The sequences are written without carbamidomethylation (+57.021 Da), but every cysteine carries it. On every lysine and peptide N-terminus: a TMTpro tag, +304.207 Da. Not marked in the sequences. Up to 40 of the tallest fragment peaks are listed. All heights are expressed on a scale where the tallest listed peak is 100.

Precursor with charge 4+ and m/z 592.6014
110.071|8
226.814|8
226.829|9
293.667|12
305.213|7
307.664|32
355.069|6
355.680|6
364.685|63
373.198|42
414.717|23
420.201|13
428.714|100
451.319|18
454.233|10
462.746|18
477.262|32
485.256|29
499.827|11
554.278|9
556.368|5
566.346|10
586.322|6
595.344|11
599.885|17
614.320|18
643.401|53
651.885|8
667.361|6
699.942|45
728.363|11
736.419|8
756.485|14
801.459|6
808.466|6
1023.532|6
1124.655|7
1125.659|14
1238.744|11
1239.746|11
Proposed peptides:
  GDHNQLISSIKDK [0.99]
PTMs: only the fixed ones | Error: +1.1 ppm | Intensity explained: 68% | Bonds covered: 11 of 12 | Observed mass: 2366.376 Da
Peak labels: imm(H) (110.071), intact tag (305.213), b3 2+ (307.664), b4-H2O 2+ (355.680), b4 2+ (364.685), b5-NH3 2+ (420.201), b5 2+ (428.714), y1 (451.319), b2 (477.262), b6 2+ (485.256), y3 2+ (499.827), y4 2+ (556.368), y2 (566.346), a3 (586.322), y5 2+ (599.885), b3 (614.320), y6 2+ (643.401), y7 2+ (699.942), b4 (728.363), y8 2+ (756.485)

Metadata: The proteins had been digested by trypsin. Spectra were acquired on Orbitrap Fusion Lumos.